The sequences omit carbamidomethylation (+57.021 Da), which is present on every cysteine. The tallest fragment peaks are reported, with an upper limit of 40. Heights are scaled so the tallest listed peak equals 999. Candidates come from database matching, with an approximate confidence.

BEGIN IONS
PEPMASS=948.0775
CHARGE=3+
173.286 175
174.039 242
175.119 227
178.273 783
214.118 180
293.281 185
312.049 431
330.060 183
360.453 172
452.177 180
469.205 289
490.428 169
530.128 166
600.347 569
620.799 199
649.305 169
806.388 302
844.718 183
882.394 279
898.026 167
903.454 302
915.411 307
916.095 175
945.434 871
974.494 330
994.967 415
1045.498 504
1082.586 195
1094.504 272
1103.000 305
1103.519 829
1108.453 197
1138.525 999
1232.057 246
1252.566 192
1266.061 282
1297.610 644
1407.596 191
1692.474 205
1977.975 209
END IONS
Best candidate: VNS(ph)GEADTVYDSNIGHEASTDTPNLR, firm, 99%
PTMs: phosphorylation on S3
Formula: C113H177N34O50P
Calculated mass: 2841.2090 Da
Precursor mass error: +0.6 ppm
Precursor neutral mass: 2841.211 Da
Peaks accounted for:
- 175.119: y1
- 214.118: b2
- 469.205: b5-H3PO4
- 600.347: y5
- 620.799: y11^2
- 649.305: y12^2
- 806.388: y15^2
- 903.454: y8
- 915.411: parent-H3PO4^3
- 945.434: y17^2
- 974.494: y9
- 994.967: y18^2
- 1045.498: y19^2
- 1103.000: y20^2
- 1138.525: y21^2
- 1266.061: y24-H3PO4^2
- 1297.610: y12

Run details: Species in the dataset: Saccharomyces cerevisiae and Homo sapiens. Experimental condition: extract: phosphopeptides (Fe(III)-IMAC enrichment). Which instrument? Orbitrap Fusion Lumos.